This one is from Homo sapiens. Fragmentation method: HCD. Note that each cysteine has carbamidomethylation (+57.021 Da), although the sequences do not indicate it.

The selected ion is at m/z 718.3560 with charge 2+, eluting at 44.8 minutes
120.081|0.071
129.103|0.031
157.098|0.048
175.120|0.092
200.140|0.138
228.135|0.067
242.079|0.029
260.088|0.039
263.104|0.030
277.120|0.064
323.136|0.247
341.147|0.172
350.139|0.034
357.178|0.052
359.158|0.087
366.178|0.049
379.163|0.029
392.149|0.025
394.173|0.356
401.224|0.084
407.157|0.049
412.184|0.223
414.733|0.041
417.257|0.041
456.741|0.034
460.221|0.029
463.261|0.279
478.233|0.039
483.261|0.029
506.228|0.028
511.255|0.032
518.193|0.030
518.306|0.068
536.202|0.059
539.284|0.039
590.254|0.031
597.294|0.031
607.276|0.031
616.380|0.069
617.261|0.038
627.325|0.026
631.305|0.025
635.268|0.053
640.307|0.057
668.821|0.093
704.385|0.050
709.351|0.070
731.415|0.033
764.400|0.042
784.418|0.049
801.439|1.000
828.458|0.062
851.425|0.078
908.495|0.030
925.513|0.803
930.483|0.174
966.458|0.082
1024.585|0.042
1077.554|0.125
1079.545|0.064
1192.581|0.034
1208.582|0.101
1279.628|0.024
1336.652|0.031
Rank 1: VGSDFEPWTNKR, probability 99%
Modifications: none | Chemical formula: C64H94N18O20 | Intensity explained: 48% | Bond coverage: 10 of 11 | Protein match: VPS35 endosomal protein-sorting factor-like (VPS35L, Q7Z3J2) | Residues: 110-121 | Organism: Homo sapiens | Residues the ladder does not order: N10-K11
Peaks accounted for:
- F immonium, 120.08
- a2, 129.10
- b2, 157.10
- y1, 175.12
- internal GSD-18, 242.08
- internal GSD, 260.09
- internal DF, 263.10
- internal FE, 277.12
- b4-18, 341.15
- internal SDF, 350.14
- b4, 359.16
- internal DFE, 392.15
- y6^2+, 401.22
- internal GSDF, 407.16
- y3, 417.26
- y7-18^2+, 456.74
- a5, 478.23
- b5, 506.23
- y4, 518.31
- y8^2+, 539.28
- a6, 607.28
- b6-18, 617.26
- internal PWTNK, 627.33
- b11^2+, 631.31
- b6, 635.27
- y10^2+, 640.31
- y11^2+, 668.82
- y5, 704.39
- precursor-18^2+, 709.35
- y6-17, 784.42
- y6, 801.44
- y7, 930.48
- y8, 1077.55
- y9, 1192.58